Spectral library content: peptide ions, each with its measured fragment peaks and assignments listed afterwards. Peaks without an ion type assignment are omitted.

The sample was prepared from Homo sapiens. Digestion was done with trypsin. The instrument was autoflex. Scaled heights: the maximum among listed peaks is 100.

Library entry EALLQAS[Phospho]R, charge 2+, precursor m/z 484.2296
838.419; 15 = y7
821.398; 2 = y7-NH3
767.381; 24 = y6
740.431; 11 = y7-H3PO4
669.402; 73 = y6-H3PO4
654.295; 63 = y5
626.362; 3 = b6
556.316; 100 = y5-H3PO4
541.207; 22 = y4
524.180; 17 = y4-NH3
523.203; 18 = y4-H2O
443.233; 100 = y4-H3PO4
413.156; 2 = y3
409.241; 3 = b4-H2O
342.115; 5 = y2
327.649; 7 = y5 2+
319.137; 4 = y5-NH3 2+
315.177; 49 = y3-H3PO4
314.169; 14 = b3
296.158; 2 = b3-H2O
278.663; 10 = y5-H3PO4 2+
227.175; 7 = LL internal
201.086; 15 = b2
Posterior probability: 0.99

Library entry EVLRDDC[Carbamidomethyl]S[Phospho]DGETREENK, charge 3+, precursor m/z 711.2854
1077.466; 2 = y9
993.366; 2 = b16 2+
957.416; 6 = b8-H3PO4
952.373; 4 = y15 2+
887.368; 7 = b15-H3PO4 2+
817.785; 2 = y13 2+
776.392; 2 = y6
758.330; 2 = b13-H3PO4 2+
728.348; 4 = b6
705.286; 15 = prec-H2O 3+
678.738; 3 = b11 2+
678.630; 100 = prec-H3PO4 3+
653.773; 2 = y11-H3PO4 2+
481.724; 4 = y8 2+
388.692; 4 = y6 2+
372.188; 2 = y3-H2O
Posterior probability: 0.99

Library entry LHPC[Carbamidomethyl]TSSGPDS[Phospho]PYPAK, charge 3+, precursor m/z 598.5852
1098.458; 18 = y10
1011.409; 35 = y9
1000.472; 21 = y10-H3PO4
954.385; 50 = y8
913.442; 14 = y9-H3PO4
857.329; 16 = y7
856.413; 19 = y8-H3PO4
840.363; 100 = b8
840.307; 9 = y7-NH3
783.339; 57 = b7
772.301; 11 = y14 2+
765.338; 19 = b7-H2O
759.362; 31 = y7-H3PO4
742.315; 8 = y6
740.270; 8 = b13 2+
724.308; 11 = y6-H2O
696.314; 54 = b6
609.278; 21 = b5
590.222; 14 = PC[Carbamidomethyl]TSSG internal
575.315; 22 = y5
561.232; 14 = b11-H3PO4 2+
549.725; 33 = y10 2+
533.197; 10 = PC[Carbamidomethyl]TSS internal
508.240; 10 = b4
506.209; 69 = y9 2+
477.699; 99 = y8 2+
468.701; 11 = y8-H2O 2+
457.227; 10 = y9-H3PO4 2+
428.713; 33 = y8-H3PO4 2+
411.683; 19 = b8-H2O 2+
339.653; 11 = b6-H2O 2+
315.205; 46 = y3
251.148; 11 = b2
Posterior probability: 0.99

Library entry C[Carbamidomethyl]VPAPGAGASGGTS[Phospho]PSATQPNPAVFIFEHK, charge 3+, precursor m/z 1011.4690
1347.554; 4 = b15
1338.616; 8 = y27 2+
1303.101; 52 = y26 2+
1298.693; 9 = y11
1254.594; 27 = y25 2+
1226.067; 8 = y24 2+
1201.637; 5 = y10
1191.051; 55 = y23 2+ 13C
1190.543; 29 = y23 2+
1162.036; 11 = y22 2+
1126.527; 20 = y21 2+
1087.597; 20 = y9
1083.498; 12 = b13
1082.996; 5 = y20 2+
1054.505; 6 = y19 2+
1005.786; 5 = prec-NH3 3+
975.446; 4 = y17 2+
926.458; 4 = y17-H3PO4 2+
925.101; 100 = y28 3+
919.512; 7 = y7
891.970; 5 = y16 2+
820.430; 37 = y6
764.399; 7 = y13 2+
713.871; 13 = y12 2+
704.867; 12 = y12-H2O 2+
673.364; 10 = y5
649.846; 83 = y11 2+
560.283; 8 = y4
544.301; 18 = y9 2+
394.206; 4 = PAPGA internal
354.177; 5 = PGAGA internal
Posterior probability: 0.90
Also possible: C[Carbamidomethyl]VPAPGAGASGGTSPS[Phospho]ATQPNPAVFIFEHK, probability 0.05

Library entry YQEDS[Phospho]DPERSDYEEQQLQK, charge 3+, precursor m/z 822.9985
1180.570; 24 = y9
1152.455; 12 = y18 2+
1152.439; 11 = b18-NH3 2+
1143.957; 22 = y18-NH3 2+
1096.919; 20 = b17 2+
1088.441; 100 = y17 2+
1088.416; 14 = b17-NH3 2+
1079.920; 40 = y17-NH3 2+
1079.435; 75 = y17-H2O 2+
1065.522; 39 = y8
1039.455; 11 = y17-H3PO4 2+
1027.304; 11 = b8-NH3
1024.419; 24 = y16 2+ 13C
1023.924; 12 = y16 2+
974.920; 20 = y16-H3PO4 2+
966.422; 14 = y15 2+
912.311; 11 = b14 2+
902.459; 11 = y7
882.907; 12 = y14 2+
847.789; 21 = b13 2+
825.391; 45 = y13 2+
818.229; 24 = b6
817.329; 63 = prec-NH3 3+
816.987; 17 = prec-H2O 3+
798.822; 15 = b13-H3PO4 2+
790.348; 80 = prec-H3PO4 3+
783.269; 15 = b12 2+
773.423; 21 = y6
703.205; 11 = b5
702.741; 15 = b11 2+ 13C2
702.243; 11 = b11 2+ 13C
701.741; 11 = b11 2+
644.235; 13 = b10 2+
600.705; 15 = b9 2+
421.176; 47 = b3
292.130; 54 = b2
275.171; 21 = y2
275.108; 12 = b2-NH3
264.130; 12 = a2
136.076; 16 = imm(Y)
Posterior probability: 0.99